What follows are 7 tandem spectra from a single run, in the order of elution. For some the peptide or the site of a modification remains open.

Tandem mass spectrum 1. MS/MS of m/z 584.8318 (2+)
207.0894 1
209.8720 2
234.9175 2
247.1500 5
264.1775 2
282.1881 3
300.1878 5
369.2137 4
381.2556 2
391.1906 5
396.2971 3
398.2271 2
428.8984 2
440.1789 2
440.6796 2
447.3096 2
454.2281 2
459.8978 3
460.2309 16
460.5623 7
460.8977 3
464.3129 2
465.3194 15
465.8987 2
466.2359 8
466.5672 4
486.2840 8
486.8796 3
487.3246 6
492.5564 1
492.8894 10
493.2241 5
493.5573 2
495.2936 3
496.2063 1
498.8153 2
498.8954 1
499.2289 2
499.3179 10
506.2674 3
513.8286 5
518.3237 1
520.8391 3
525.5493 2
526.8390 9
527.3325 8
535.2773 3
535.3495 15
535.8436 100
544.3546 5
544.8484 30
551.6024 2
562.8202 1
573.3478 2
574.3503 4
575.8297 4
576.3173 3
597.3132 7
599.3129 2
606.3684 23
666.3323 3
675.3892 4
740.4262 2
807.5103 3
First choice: TR[+6.0201]K[+4.0251]S[+79.9663]PQVTR[+6.0201] (0.99)
Modifications: a heavy SILAC label on R2, a SILAC label on K3, phosphorylation on S4 and a heavy SILAC label on R9
Theoretical neutral mass: 1167.6466 Da
Precursor mass error: +2.1 ppm
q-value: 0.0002
Source protein: Serine/threonine-protein kinase VRK3 (VRK3, Q8IV63)
Taxon: Homo sapiens
Order not fixed by the main ion series: T1-R2, P5-Q6, T8-R9
Peaks accounted for: y2 at 282.19 | y3 at 381.26 | y5 at 606.37 | b2 at 264.18 | b3 at 396.30 | y6-H3PO4 at 675.39 | y7-H3PO4 at 807.51 | b2-NH3 at 247.15 | b4-H3PO4 at 465.32 | prec-H3PO4++ at 535.84 | prec-H2O++ at 575.83 | prec-NH3++ at 576.32

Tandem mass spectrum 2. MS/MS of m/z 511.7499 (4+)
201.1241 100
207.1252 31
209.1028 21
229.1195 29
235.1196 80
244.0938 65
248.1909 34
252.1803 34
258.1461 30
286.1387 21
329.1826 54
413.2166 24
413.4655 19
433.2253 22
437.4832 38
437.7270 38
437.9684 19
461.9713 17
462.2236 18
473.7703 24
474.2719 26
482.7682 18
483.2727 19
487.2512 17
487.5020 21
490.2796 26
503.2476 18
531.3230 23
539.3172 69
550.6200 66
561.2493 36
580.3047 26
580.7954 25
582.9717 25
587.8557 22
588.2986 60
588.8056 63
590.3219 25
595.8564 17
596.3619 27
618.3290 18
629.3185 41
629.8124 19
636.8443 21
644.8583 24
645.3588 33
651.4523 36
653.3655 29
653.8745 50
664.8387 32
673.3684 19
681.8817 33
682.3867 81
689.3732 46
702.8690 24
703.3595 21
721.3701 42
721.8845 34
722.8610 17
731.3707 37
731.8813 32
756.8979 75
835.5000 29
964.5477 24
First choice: AGAPHALAPHPDR[+6.0201]FS[+79.9663]HDR[+6.0201] (0.90)
Modifications: a heavy SILAC label on R13, phosphorylation on S15 and a heavy SILAC label on R18
Theoretical neutral mass: 2042.9627 Da
Precursor mass error: +3.8 ppm
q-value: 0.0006
Source protein: Ubiquitin carboxyl-terminal hydrolase 42 (USP42, Q9H9J4)
Taxon: Homo sapiens
Order not fixed by the main ion series: A1-A3, P4-L7, P9-H10, P11-S15, H16-R18
Peaks accounted for: y3 at 433.23 | y8++ at 561.25 | y15++++ at 461.97 | b7 at 618.33 | b8 at 689.37 | y9-H3PO4++ at 580.80 | y10-H3PO4++ at 629.32 | y11-H3PO4++ at 664.84 | y12-H3PO4++ at 721.37 | y13-H3PO4++ at 756.90 | prec-H3PO4++++ at 487.25 | y15++++ iso1 at 462.22 | prec-H3PO4++++ iso1 at 487.50

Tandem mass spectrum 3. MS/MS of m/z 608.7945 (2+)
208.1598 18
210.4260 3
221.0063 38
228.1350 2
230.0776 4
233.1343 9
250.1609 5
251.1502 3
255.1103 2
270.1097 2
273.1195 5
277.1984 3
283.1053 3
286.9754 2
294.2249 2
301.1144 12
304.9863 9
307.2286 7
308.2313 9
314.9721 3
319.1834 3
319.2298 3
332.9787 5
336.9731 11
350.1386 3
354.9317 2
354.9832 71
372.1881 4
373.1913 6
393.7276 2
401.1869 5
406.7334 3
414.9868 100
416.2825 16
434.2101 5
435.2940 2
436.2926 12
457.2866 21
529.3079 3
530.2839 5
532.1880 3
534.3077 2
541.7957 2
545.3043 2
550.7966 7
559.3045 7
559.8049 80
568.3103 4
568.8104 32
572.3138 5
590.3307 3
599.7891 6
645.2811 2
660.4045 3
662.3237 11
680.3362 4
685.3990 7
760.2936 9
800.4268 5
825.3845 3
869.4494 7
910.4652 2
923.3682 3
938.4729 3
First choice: SR[+6.0201]S[+79.9663]DLDYIR[+6.0201] (0.99)
Modifications: a heavy SILAC label on R2, phosphorylation on S3 and a heavy SILAC label on R9
Theoretical neutral mass: 1215.5688 Da
Precursor mass error: +4.7 ppm
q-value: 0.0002
Source protein: A-kinase anchor protein 9 (AKAP9, Q99996)
Taxon: Homo sapiens
Order not fixed by the main ion series: S1-R2, I8-R9
Peaks accounted for: y2 at 294.22 | y3 at 457.29 | y4 at 572.31 | y5 at 685.40 | y6 at 800.43 | b2 at 250.16 | b4 at 532.19 | b5 at 645.28 | b6 at 760.29 | b7 at 923.37 | y2-NH3 at 277.20 | y7-H3PO4 at 869.45 | b2-NH3 at 233.13 | b3-H3PO4 at 319.18 | b4-H3PO4 at 434.21 | b6-H3PO4 at 662.32 | b7-H3PO4 at 825.38 | b8-H3PO4 at 938.47 | prec-H3PO4++ at 559.80 | prec-H2O++ at 599.79

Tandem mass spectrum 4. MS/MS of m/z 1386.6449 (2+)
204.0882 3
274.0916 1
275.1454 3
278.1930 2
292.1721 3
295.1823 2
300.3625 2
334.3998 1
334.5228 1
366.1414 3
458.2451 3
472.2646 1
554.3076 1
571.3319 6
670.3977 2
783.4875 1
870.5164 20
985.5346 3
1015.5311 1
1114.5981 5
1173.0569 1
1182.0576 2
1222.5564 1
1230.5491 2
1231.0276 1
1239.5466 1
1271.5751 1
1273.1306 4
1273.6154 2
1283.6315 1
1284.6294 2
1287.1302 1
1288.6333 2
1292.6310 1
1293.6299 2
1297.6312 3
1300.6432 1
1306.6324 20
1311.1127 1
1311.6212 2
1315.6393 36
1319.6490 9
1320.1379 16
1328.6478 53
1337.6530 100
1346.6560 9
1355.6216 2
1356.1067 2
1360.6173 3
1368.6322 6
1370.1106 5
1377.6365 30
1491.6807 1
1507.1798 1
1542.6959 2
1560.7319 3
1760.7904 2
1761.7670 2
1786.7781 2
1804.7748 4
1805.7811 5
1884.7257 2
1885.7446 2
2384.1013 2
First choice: ER[+6.0201]PTPSLNNNC[+57.0215]TTS[+79.9663]EDSLVLYNR[+6.0201] (0.80); ER[+6.0201]PTPSLNNNC[+57.0215]T[+79.9663]TSEDSLVLYNR[+6.0201] (0.10); ER[+6.0201]PTPSLNNNC[+57.0215]TT[+79.9663]SEDSLVLYNR[+6.0201] (0.05)
Source protein: Bifunctional glutamate/proline--tRNA ligase (EPRS1, P07814)
Taxon: Homo sapiens
Peaks accounted for (best match): y2 at 295.18 | y3 at 458.25 | y4 at 571.33 | y5 at 670.40 | y6 at 783.49 | y7 at 870.52 | y8 at 985.53 | y9 at 1114.60 | b2 at 292.17 | b9 at 1015.53 | b13 at 1491.68 | b21++ at 1239.55 | y4-NH3 at 554.31 | y22-H3PO4++ at 1273.13 | b2-NH3 at 275.15 | b4-H2O at 472.26 | b11-H2O at 1271.58 | b14-H3PO4 at 1560.73 | b16-H3PO4 at 1804.77 | b16-H2O at 1884.73 | b16-NH3 at 1885.74 | b21-H2O++ at 1230.55 | b21-NH3++ at 1231.03 | prec-H3PO4++ at 1337.65 | prec-H2O++ at 1377.64 | b16-H3PO4 iso1 at 1805.78

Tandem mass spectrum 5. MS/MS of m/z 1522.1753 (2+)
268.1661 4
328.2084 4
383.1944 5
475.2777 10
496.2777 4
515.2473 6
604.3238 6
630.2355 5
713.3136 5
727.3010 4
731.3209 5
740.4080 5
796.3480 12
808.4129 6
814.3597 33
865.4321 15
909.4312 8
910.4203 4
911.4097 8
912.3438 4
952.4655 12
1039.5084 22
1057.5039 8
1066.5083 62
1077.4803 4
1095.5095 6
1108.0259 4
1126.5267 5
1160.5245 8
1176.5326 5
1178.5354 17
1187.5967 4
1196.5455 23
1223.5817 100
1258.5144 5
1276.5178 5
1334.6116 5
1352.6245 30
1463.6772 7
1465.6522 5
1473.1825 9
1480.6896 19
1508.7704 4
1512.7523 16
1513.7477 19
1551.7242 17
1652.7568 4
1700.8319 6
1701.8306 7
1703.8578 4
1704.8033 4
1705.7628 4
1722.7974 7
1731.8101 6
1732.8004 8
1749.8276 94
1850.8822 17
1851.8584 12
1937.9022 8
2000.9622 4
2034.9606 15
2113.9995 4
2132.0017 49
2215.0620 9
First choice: AIGSGESET[+79.9663]PPSTPTAQEPSSSGGFEFFR[+6.0201] (0.98)
Modifications: phosphorylation on T9 and a heavy SILAC label on R29
Theoretical neutral mass: 3042.3227 Da
Precursor mass error: +4.4 ppm
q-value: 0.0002
Source protein: Guanine nucleotide exchange factor subunit RIC1 (RIC1, Q4ADV7)
Taxon: Homo sapiens
Order not fixed by the main ion series: A1-E6, S7-E8, G24-F25, F28-R29
Peaks accounted for: y2 at 328.21 | y3 at 475.28 | y4 at 604.32 | y6 at 808.41 | y7 at 865.43 | y8 at 952.47 | y9 at 1039.51 | y10 at 1126.53 | y11 at 1223.58 | y12 at 1352.62 | y13 at 1480.69 | y14 at 1551.72 | y15 at 1652.76 | y16 at 1749.83 | y17 at 1850.88 | y18 at 1937.90 | y19 at 2034.96 | y20 at 2132.00 | y20++ at 1066.51 | b6 at 515.25 | b8 at 731.32 | b9 at 912.34 | y12-H2O at 1334.61 | y13-NH3 at 1463.68 | y16-H2O at 1731.81 | y16-NH3 at 1732.80 | y20-H2O at 2114.00 | y20-H2O++ at 1057.50 | y21-H3PO4 at 2215.06 | y21-H3PO4++ at 1108.03 | b8-H2O at 713.31 | b9-H3PO4 at 814.36 | b10-H3PO4 at 911.41 | b12-H3PO4 at 1095.51 | b13-H3PO4 at 1196.55 | b13-H2O at 1276.52 | b18-H3PO4 at 1722.80 | prec-H3PO4++ at 1473.18 | int. PPST at 383.19

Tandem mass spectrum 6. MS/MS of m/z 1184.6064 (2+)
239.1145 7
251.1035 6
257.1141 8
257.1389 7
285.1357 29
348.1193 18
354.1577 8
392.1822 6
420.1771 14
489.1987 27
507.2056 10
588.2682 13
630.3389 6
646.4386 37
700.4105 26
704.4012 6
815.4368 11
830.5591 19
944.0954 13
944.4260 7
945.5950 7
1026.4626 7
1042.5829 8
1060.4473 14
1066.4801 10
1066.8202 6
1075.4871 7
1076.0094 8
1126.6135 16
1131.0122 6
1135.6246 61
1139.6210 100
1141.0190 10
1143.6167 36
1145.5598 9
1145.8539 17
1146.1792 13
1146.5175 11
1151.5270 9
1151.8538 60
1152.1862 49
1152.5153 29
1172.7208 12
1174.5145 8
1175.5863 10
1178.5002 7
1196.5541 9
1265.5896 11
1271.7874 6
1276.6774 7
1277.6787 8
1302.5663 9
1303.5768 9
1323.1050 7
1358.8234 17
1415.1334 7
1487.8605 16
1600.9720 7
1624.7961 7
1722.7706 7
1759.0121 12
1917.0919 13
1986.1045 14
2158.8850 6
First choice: HFS[+79.9663]SAGTIESVNLDAIPLAIAR[+6.0201] (0.80); HFSS[+79.9663]AGTIESVNLDAIPLAIAR[+6.0201] (0.10)
Source protein: Capping protein-inhibiting regulator of actin dynamics (CRACD, Q6ZU35)
Taxon: Homo sapiens
Peaks accounted for (best match): y6 at 646.44 | y8 at 830.56 | y9 at 945.60 | y11 at 1172.72 | y12 at 1271.79 | y13 at 1358.82 | y14 at 1487.86 | y15 at 1600.97 | y17 at 1759.01 | y19 at 1917.09 | b2 at 285.14 | b16 at 1722.77 | y20-H3PO4 at 1986.10 | b3-H3PO4 at 354.16 | b11-H2O at 1178.50 | b16-H3PO4 at 1624.80 | a2 at 257.14 | prec-H3PO4++ at 1135.62 | prec-H2O++ at 1175.59

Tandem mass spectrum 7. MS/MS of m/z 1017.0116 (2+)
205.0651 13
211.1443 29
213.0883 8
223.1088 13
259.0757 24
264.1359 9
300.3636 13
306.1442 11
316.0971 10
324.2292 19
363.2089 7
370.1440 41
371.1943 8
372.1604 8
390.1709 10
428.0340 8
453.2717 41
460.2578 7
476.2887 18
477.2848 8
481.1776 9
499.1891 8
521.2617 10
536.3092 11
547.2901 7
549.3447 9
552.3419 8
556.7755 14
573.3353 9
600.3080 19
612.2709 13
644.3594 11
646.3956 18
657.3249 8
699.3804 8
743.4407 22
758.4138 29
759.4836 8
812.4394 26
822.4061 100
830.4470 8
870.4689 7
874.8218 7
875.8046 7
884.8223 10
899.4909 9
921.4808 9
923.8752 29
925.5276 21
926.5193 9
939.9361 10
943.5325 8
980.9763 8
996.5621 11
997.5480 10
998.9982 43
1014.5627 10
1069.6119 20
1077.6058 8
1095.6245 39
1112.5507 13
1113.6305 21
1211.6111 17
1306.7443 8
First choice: LSTS[+79.9663]PPPPAIAVPLLEM[+15.9949]GF (0.75); LST[+79.9663]SPPPPAIAVPLLEM[+15.9949]GF (0.10); LS[+79.9663]TSPPPPAIAVPLLEM[+15.9949]GF (0.10)
Source protein: Probable E3 ubiquitin-protein ligase HERC1 (HERC1, Q15751)
Taxon: Homo sapiens
Peaks accounted for (best match): y2 at 223.11 | y3 at 370.14 | y4 at 499.19 | y5 at 612.27 | y7 at 822.41 | y8 at 921.48 | b11 at 1112.55 | b12 at 1211.61 | y3-CH4SO at 306.14 | y4-H2O at 481.18 | y7-CH4SO at 758.41 | y13-CH4SO at 1306.74 | b4-H3PO4 at 371.19 | b9-H3PO4 at 830.45 | b10-H3PO4 at 943.53 | b11-H3PO4 at 1014.56 | b12-H3PO4 at 1113.63 | int. PLL at 324.23 | int. LEM[+15.9949]-H2O at 372.16 | int. LEM[+15.9949] at 390.17 | int. PLLE at 453.27 | int. PPPPA at 460.26 | int. PPPAI at 476.29 | int. PPAIAV at 549.34 | int. PLLEM[+15.9949] at 600.31

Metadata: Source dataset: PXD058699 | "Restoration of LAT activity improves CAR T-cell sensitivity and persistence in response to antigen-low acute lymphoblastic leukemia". Sample: Homo sapiens. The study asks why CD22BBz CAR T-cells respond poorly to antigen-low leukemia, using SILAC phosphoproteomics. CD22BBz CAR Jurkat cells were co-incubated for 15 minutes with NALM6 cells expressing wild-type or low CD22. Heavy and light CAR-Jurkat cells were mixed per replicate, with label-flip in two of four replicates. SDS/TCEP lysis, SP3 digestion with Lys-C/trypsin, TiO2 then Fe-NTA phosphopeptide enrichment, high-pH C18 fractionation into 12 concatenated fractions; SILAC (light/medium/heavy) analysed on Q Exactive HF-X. The sample: strain: Jurkat (CD22BBz CAR clone) co-incubated with NALM6; material: cells; time: 15 min co-incubation; extract: phosphopeptides (TiO2 and Fe-NTA enrichment); fraction: high pH fraction 11. The proteins underwent trypsin digestion. Spectra were recorded on Q Exactive HF-X using HCD fragmentation.